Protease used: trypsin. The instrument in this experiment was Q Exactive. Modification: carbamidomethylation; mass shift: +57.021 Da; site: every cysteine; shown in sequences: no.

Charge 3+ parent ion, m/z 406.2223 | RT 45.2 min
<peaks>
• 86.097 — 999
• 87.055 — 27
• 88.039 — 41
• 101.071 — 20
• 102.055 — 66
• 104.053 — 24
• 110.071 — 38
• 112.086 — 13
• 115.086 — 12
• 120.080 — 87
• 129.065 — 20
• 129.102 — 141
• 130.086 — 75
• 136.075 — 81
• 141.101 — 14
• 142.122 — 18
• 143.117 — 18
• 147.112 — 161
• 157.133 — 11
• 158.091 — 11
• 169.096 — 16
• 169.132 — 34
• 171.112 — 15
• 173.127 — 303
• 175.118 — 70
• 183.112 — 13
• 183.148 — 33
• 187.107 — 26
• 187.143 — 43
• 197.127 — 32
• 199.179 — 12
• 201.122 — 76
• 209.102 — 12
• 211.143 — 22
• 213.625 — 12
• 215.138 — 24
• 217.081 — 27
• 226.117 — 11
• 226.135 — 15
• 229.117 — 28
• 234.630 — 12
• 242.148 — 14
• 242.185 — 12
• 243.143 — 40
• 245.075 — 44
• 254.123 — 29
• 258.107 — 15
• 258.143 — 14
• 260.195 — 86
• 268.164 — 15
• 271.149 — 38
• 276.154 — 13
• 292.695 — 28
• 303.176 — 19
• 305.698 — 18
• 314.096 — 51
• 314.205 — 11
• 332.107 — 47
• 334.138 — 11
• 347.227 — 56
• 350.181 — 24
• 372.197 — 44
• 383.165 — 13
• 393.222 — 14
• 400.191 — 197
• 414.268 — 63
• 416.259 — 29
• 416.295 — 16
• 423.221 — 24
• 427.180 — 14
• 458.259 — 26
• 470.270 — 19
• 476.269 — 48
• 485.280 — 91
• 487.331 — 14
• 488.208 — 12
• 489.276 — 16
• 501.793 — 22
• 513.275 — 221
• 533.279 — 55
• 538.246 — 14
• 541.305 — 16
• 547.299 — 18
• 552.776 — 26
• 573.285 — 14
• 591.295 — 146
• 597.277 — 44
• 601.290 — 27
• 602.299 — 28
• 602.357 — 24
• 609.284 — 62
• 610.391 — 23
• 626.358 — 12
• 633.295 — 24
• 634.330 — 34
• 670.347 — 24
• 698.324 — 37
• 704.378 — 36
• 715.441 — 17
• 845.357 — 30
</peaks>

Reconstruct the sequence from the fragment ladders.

A neutral mass of 1215.645 Da follows from the precursor at m/z 406.2223 with charge 3+.

Beginning at water plus a proton (19.018), read the y ions from the C-terminus:
y1 147.112: +128.094 = K
y2 260.195: +113.083 = L/I
y3 347.227: +87.032 = S
y4 476.269: +129.042 = E
y5 591.295: +115.026 = D
y6 704.378: +113.083 = L/I
Interval from the last y ion to the full peptide (MH+): 512.27 = a gap that this step does not resolve

b series, N-terminal end first, starting from the mass of a proton (1.007):
b2 271.149: +270.142 = possibly N + R (order not shown)
b3 400.191: +129.042 = E
b4 513.275: +113.084 = L/I
b5 626.358: +113.083 = L/I

So far the sequence reads <270.142>ELLDESLK, with masses in place of the unread parts. L stands for leucine or isoleucine, which have the same mass.

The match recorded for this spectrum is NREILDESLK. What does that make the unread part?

Gap 270.142 -> NR (270.144)
Total: 1215.646 Da calculated, 1215.645 Da from the precursor.

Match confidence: 99%
Fragment annotation: 86.097 [immonium L/I], 87.055 [a1], 88.039 [immonium D], 102.055 [immonium E], 112.086 [immonium R-NH3], 129.102 [y1-H2O], 130.086 [y1-NH3], 147.112 [y1], 173.127 [SL-CO internal], 183.112 [SL-H2O internal], 201.122 [SL internal], 217.081 [ES internal], 229.117 [LD internal], 242.185 [y2-H2O], 245.075 [DE internal], 254.123 [b2-NH3], 260.195 [y2], 271.149 [b2], 314.096 [DES-H2O internal], 332.107 [DES internal], 347.227 [y3], 372.197 [a3], 383.165 [b3-NH3], 400.191 [b3], 458.259 [y4-H2O], 476.269 [y4], 485.280 [a4], 513.275 [b4], 573.285 [y5-H2O], 591.295 [y5], 626.358 [b5], 704.378 [y6]